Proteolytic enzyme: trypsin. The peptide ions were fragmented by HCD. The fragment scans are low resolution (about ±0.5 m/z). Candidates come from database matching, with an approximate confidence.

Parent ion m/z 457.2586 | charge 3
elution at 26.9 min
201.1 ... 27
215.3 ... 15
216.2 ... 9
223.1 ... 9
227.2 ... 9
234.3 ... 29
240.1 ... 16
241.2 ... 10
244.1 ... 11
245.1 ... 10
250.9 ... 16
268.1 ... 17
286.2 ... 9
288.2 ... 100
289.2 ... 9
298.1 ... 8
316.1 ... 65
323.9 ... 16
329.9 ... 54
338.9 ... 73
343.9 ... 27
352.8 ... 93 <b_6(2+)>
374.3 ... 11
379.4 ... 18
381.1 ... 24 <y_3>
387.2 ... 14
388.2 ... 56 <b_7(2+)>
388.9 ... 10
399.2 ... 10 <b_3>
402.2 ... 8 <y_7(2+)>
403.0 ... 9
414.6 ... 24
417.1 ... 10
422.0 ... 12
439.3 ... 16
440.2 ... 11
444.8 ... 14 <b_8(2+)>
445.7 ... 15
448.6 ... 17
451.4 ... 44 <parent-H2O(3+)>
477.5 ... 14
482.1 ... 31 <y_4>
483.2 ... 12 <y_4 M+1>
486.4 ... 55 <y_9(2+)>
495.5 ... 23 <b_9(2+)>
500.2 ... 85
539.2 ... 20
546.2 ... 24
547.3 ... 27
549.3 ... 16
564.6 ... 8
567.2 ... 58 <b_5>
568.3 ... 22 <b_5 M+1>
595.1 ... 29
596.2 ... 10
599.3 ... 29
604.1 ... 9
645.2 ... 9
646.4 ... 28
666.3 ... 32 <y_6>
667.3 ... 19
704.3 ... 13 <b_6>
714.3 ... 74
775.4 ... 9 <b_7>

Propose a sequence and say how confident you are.
EIRPAHALTFSK - very high

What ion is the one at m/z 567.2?
The ion b_5 accounts for m/z 567.2: the first 5 residues (EIRPA), charge 1+.